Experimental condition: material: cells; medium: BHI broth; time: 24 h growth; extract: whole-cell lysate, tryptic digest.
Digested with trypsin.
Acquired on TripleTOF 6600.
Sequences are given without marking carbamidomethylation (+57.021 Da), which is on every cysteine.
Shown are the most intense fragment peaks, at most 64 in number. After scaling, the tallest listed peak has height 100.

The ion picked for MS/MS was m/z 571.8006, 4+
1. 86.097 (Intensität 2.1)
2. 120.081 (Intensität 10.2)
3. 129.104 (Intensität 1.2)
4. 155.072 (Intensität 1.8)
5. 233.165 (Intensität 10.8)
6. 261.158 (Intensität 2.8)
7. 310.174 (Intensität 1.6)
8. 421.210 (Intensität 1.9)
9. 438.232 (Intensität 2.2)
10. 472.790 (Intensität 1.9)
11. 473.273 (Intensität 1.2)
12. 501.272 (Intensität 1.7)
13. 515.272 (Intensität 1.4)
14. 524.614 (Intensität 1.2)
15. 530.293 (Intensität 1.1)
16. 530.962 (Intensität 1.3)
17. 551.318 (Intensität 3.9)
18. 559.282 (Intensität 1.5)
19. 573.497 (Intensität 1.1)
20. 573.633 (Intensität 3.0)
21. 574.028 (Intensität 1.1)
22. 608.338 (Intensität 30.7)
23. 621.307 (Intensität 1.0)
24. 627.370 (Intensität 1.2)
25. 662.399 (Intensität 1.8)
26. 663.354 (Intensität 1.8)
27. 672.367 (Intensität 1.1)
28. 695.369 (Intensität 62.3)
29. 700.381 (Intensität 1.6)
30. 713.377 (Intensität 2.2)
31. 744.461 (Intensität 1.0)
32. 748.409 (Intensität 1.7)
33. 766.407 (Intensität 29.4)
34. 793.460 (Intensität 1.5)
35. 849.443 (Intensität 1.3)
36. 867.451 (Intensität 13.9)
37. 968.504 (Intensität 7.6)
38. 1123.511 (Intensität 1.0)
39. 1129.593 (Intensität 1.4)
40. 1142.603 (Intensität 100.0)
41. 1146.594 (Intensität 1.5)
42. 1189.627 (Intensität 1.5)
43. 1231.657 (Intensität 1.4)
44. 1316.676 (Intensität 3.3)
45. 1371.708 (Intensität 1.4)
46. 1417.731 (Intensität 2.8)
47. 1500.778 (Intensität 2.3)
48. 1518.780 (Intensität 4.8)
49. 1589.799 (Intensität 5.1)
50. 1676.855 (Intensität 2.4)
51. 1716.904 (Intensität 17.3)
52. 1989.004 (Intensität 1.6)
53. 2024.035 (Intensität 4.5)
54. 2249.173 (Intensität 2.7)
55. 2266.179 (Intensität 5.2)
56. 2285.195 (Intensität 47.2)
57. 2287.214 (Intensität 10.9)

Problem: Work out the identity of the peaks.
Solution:
y2 +YK	310.174
y3 +Q	438.232
y4 +L	551.318
y5 +G	608.338
y6 +S	695.369
y7 +A	766.407
y8 +T	867.451
y9 +T	968.504
y19	2024.035
b2 +FL	261.158
b12	1316.676
b13 +T	1417.731
b14 +T	1518.780
b15 +A	1589.799
b16 +S	1676.855
y3-17	421.210
y7-18	748.409
y8-18	849.443
b14-18	1500.778
a2	233.165
imm. L/I	86.097
imm. F	120.081

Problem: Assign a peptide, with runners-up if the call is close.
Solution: {"FLEDNAKKDGVVTTASGLQYK": "99%"}

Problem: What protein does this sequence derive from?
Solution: Peptidyl-prolyl cis-trans isomerase (CIB54_23480, A0A2N1DXA0), residues 109 to 129; the same sequence is also encoded elsewhere (other genes: 7).

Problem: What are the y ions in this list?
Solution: y2, y3, y4, y5, y6, y7, y8, y9 and y19.

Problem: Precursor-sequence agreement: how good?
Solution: Calculated m/z: 571.8009; error: -0.6 ppm.

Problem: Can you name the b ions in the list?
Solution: b2, b12, b13, b14, b15 and b16.